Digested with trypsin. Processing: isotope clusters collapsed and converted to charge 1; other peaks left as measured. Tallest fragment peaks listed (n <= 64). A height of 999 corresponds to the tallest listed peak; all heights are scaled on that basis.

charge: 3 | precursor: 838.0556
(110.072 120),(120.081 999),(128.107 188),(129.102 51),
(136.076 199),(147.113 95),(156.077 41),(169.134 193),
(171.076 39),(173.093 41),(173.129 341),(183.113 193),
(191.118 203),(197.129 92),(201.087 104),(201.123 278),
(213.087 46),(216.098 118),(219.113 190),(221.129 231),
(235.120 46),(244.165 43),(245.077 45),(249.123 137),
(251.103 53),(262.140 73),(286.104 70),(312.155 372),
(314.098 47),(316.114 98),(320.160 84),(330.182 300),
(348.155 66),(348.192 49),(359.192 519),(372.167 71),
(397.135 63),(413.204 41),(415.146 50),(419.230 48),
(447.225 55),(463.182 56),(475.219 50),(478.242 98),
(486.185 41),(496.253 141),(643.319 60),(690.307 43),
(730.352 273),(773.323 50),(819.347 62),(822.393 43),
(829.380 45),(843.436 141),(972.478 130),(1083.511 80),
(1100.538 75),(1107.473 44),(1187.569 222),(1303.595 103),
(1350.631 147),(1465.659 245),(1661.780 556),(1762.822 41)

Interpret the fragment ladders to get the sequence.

Given a precursor m/z of 838.0556 and a charge of 3+, the neutral mass equals 2511.145 Da.

y ions read from the C-terminal end; the starting point is water plus a proton (19.018):
y1 147.113: +128.095 = K
y2 262.140: +115.027 = D
y3 359.192: +97.052 = P
y4 496.253: +137.061 = H
y5 643.319: +147.066 = F
y6 730.352: +87.033 = S
y7 843.436: +113.084 = L/I
y8 972.478: +129.042 = E
y9 1100.538: +128.060 = Q
y10 1187.569: +87.031 = S
y11 1350.631: +163.062 = Y
y12 1465.659: +115.028 = D
y14 1661.780: +196.121 = possibly P + V
y15 1762.822: +101.042 = T
What is left from the last y ion to MH+: 749.33 = a gap that this step does not resolve

Reading the b ions from the N-terminus, with a proton (1.007) as the start:
b2 201.123: +200.116 = possibly L/I + S, or T + V
b3 348.192: +147.069 = F
b4 419.230: +71.038 = A

The complement of y 1762.822 lies 331.11 from b 419.230: a gap that this step does not resolve

The steps fix <gap 200.116>FA<gap 331.11>T<gap 196.121>DYSQELSFHPDK, where a mass stands for residues that they leave open. I and L are not distinguished.

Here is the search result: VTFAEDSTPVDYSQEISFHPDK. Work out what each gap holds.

200.116: VT, 200.116 by calculation
331.11: EDS, 331.102 by calculation
196.121: PV, 196.121 by calculation
Peptide mass: 2511.144 Da (calculated).

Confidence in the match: 99%
Matched peaks: 120.081 [imm F], 1661.780 [y14], 359.192 [y3], 312.155 [internal-PVD], 173.129 [a2], 330.182 [b3-H2O], 201.123 [b2], 730.352 [y6], 1465.659 [y12], 221.129 [internal-TF-CO], 1187.569 [y10], 191.118 [internal-FA-CO], 136.076 [imm Y], 183.113 [b2-H2O], 169.134 [internal-PV-CO], 219.113 [internal-FA], 1350.631 [y11], 843.436 [y7], 496.253 [y4], 249.123 [internal-TF], 972.478 [y8], 110.072 [imm H], 216.098 [internal-SQ], 201.087 [internal-AE], 478.242 [y4-H2O], 316.114 [internal-AED], 147.113 [y1], 197.129 [internal-PV], 320.160 [internal-TFA], 1083.511 [y9-NH3], 1100.538 [y9], 262.140 [y2], 372.167 [internal-SFH], 348.155 [internal-FAE], 643.319 [y5], 463.182 [internal-FAED], 251.103 [internal-YS], 129.102 [y1-H2O], 475.219 [internal-PVDY], 348.192 [b3], 419.230 [b4], 213.087 [internal-PD], 235.120 [internal-HP], 245.077 [internal-ED], 690.307 [internal-PVDYSQ], 822.393 [y14-H2O 2+], 1762.822 [y15], 173.093 [internal-AE-CO], 413.204 [internal-TPVD]